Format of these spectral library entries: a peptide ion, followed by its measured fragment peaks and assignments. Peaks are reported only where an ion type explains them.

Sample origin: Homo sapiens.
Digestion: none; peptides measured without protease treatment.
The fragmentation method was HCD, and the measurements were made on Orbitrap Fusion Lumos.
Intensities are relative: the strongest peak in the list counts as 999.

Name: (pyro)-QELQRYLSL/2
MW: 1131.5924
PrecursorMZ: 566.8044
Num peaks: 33
132.102 388 y1+
136.076 350 imm(Y)
201.123 144 y2-H2O+
213.087 50 a2+
219.134 801 y2+
241.082 58 b2+
242.150 91 internal-LQ
243.133 25 internal-EL
249.160 43 internal-YL-CO
277.155 27 internal-YL
285.167 44 internal-QR
319.667 159 b5++
326.171 58 a3+
354.165 100 b3+
371.194 37 internal-ELQ
437.764 25 y7-H2O++
492.743 49 b8-NH3++
501.257 45 b8++
520.288 93 internal-RYLS
561.314 28 internal-LQRY
633.372 50 y5-H2O+
638.325 555 b5+
651.382 280 y5+
761.430 74 y6-H2O+
773.395 194 a6+
779.441 191 y6+
784.367 49 b6-NH3+
801.388 677 b6+
886.479 641 a7+
914.473 999 b7+
973.508 114 a8+
983.492 197 b8-H2O+
1001.504 394 b8+
Reliability: near certain, 99%

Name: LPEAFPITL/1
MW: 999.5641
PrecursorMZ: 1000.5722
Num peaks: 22
120.081 178 imm(F)
183.149 696 a2+
211.144 677 b2+
215.139 93 y2-H2O+
233.150 276 y2+
298.139 999 internal-PEA
312.191 428 a3+
316.164 69 internal-AFP
340.186 308 b3+
358.212 80 internal-FPI
383.230 213 a4+
411.223 598 b4+
425.275 156 y4-H2O+
443.286 677 y4+
445.208 648 internal-PEAF
530.297 939 a5+
542.261 56 internal-PEAFP
558.292 417 b5+
590.353 143 y5+
627.349 112 a6+
655.344 209 b6+
768.429 69 b7+
Reliability: near certain, 99%

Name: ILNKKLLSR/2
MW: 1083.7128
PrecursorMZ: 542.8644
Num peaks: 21
175.119 102 y1+
199.181 480 a2+
226.155 91 b4-H2O++
227.175 256 b2+
262.151 86 y2+
341.217 112 b3+
372.758 86 y6++
375.235 131 y3+
421.266 211 y7-NH3++
429.779 783 y7++
477.810 74 y8-NH3++
486.322 761 y8++
488.320 456 y4+
533.860 87 p-H2O++
534.352 334 p-NH3++
597.408 68 b5+
616.415 770 y5+
744.509 354 y6+
841.527 109 y7-NH3+
858.552 999 y7+
971.635 93 y8+
Reliability: near certain, 99%

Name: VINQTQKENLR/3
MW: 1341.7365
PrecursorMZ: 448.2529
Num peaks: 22
175.119 272 y1+
185.165 630 a2+
213.159 70 b2+
384.234 92 y3-H2O+
385.711 84 y6-NH3++
402.250 523 y3+
444.746 78 y7++
445.251 80 y7++ isotope
499.773 181 y8-H2O++
500.272 201 y8-H2O++ isotope
508.776 94 y8++
513.272 119 y4-H2O+
531.289 179 y4+
556.793 144 y9-H2O++
557.289 226 y9-NH3++
565.799 999 y9++
622.341 416 y10++
659.382 312 y5+
770.419 71 y6-NH3+
787.442 191 y6+
888.491 540 y7+
1016.543 114 y8+
Reliability: near certain, 99%